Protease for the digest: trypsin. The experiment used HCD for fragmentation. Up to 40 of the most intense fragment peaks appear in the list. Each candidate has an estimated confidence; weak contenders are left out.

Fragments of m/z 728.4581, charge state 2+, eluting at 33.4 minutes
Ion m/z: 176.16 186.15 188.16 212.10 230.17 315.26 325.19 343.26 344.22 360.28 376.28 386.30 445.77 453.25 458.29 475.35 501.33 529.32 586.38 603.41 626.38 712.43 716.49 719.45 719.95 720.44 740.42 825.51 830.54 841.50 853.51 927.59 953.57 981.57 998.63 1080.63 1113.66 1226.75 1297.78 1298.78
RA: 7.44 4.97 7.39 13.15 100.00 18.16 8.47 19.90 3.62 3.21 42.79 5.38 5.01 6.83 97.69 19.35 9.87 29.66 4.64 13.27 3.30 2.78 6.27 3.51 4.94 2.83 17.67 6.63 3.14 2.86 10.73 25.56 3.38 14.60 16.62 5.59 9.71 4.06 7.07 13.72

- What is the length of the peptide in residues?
  9 residues.

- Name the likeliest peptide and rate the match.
  [+229.1629]-LDAPNLQVK[+229.1629]
How sure: almost certain

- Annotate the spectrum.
  212.10 internal PN, 230.17 intact tag, 315.26 a(1), 325.19 internal PNL, 343.26 b(1), 376.28 y(1), 453.25 internal PNLQ, 458.29 b(2), 475.35 y(2), 501.33 a(3), 529.32 b(3), 586.38 y(3)-17, 603.41 y(3), 626.38 b(4), 712.43 a(5), 716.49 y(4), 719.45 parent-18^2, 719.95 parent-17^2, 740.42 b(5), 825.51 a(6), 830.54 y(5), 853.51 b(6), 927.59 y(6), 953.57 a(7), 981.57 b(7), 998.63 y(7), 1080.63 b(8), 1113.66 y(8)

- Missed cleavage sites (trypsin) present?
  Count: 0.

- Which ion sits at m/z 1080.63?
  Ion b(8) is the peak at m/z 1080.63: the first 8 residues (LDAPNLQV), charge 1+.

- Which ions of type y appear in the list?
  y1, y2, y3, y4, y5, y6, y7 and y8.